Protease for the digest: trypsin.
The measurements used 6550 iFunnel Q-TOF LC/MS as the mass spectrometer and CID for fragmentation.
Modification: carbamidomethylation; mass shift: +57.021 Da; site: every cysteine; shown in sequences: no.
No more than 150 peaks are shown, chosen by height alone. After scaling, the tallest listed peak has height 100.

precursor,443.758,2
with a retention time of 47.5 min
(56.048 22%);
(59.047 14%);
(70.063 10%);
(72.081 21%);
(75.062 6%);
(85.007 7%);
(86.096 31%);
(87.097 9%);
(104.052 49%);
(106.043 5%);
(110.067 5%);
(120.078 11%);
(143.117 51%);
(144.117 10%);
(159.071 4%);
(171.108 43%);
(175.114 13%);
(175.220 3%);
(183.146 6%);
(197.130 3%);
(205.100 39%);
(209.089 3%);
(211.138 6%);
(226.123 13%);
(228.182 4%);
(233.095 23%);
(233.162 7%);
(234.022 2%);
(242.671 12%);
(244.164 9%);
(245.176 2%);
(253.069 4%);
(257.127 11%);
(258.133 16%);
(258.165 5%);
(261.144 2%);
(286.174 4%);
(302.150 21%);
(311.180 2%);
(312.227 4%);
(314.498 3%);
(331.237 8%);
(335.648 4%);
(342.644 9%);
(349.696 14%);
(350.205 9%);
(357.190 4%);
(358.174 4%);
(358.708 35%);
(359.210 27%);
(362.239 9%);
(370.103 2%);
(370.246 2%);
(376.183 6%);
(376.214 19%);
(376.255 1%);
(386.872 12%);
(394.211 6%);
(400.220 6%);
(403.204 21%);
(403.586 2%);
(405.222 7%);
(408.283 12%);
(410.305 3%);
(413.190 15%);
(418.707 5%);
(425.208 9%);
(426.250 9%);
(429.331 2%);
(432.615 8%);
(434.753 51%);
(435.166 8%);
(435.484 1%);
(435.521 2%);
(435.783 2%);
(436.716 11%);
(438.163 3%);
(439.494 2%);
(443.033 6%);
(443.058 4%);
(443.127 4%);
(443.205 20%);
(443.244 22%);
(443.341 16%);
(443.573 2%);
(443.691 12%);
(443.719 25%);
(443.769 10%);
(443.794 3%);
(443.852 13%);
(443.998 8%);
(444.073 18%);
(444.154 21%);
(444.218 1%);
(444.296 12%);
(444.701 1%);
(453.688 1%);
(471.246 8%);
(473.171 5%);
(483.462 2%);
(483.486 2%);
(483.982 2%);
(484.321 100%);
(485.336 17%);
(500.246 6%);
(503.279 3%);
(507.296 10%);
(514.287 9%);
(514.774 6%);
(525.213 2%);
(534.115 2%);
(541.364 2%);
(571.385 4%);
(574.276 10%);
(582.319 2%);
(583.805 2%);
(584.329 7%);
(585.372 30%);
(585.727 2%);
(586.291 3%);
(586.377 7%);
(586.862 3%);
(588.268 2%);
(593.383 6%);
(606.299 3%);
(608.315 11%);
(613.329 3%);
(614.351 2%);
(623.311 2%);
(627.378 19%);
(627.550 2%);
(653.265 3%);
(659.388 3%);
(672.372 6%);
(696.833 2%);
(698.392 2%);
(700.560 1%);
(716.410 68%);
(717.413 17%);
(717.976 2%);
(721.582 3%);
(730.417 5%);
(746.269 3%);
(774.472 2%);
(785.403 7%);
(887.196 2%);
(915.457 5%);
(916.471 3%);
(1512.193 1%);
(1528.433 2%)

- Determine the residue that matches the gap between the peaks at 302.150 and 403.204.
  The gap comes to 101.054. The residue that fits is threonine (T), residue mass 101.048.

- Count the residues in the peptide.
  The peptide is 8 residues long.

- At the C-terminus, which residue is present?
  The residue is arginine (R).

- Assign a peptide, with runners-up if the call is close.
  #1 GLMTPIVR, 90%

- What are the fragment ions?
  m/z 70.063: immonium P
m/z 72.081: immonium V
m/z 86.096: immonium L/I
m/z 104.052: immonium M
m/z 143.117: a(2)
m/z 205.100: internal MT-CO
m/z 233.095: internal MT
m/z 302.150: b(3)
m/z 349.696: y(6)-H2O++
m/z 358.708: y(6)++
m/z 359.210: y(6)++ isotope
m/z 370.246: y(3)-NH3
m/z 403.204: b(4)
m/z 434.753: prec-H2O++
m/z 484.321: y(4)
m/z 500.246: b(5)
m/z 585.372: y(5)
m/z 586.377: y(5) isotope
m/z 613.329: b(6)
m/z 698.392: y(6)-H2O
m/z 716.410: y(6)
m/z 717.413: y(6) isotope

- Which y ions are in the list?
  y4, y5 and y6.

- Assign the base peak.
  The peak at m/z 484.321 comes from y(4), that is, the last 4 residues (PIVR), charge 1+.